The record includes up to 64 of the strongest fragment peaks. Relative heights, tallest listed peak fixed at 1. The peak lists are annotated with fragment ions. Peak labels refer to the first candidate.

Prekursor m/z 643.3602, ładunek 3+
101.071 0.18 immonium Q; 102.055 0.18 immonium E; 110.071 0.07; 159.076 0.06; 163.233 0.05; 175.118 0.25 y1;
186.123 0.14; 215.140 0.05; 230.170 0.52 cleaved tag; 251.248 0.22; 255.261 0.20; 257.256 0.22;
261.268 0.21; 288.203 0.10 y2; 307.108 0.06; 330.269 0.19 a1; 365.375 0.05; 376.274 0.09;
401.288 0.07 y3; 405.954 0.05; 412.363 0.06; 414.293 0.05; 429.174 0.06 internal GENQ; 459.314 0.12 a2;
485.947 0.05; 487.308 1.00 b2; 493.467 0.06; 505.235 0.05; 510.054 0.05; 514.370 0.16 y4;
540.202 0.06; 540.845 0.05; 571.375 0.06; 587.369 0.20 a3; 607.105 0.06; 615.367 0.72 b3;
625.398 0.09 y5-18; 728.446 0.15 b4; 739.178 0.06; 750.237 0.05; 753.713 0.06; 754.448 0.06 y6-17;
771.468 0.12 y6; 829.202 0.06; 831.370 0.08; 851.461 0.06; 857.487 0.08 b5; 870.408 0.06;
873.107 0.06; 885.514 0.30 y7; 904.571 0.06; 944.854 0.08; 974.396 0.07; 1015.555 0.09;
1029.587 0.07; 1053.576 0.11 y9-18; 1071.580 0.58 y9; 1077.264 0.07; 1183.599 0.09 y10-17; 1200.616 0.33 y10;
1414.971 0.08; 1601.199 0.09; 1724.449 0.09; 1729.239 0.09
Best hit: K[TMT6plex]EQLEGENQELIIR
Assignment confidence: 99%
Also possible: nothing close
Calculated monoisotopic mass: 1927.0577 Da; Precursor error: +0.5 ppm; Explained intensity: 63%; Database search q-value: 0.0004; Source protein: Rootletin (MGAL_10B030738, A0A8B6DTX0); Residues the ladder does not order: K1-E2, G6-E7, Q9-E10

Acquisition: Species of origin: Mytilus galloprovincialis. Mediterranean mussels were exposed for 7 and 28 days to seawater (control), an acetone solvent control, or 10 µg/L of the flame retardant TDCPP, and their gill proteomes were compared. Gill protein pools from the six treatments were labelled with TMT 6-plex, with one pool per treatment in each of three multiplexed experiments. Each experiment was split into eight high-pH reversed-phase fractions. The sample: run type: fraction series; material: gills; mixed conditions: control, solvent control (acetone) and TDCPP 10 µg/L at 7 and 28 days; extract: high pH reversed-phase peptide fraction; fraction: fraction 1. Proteolysis: trypsin. The spectra were recorded on LTQ Orbitrap Elite.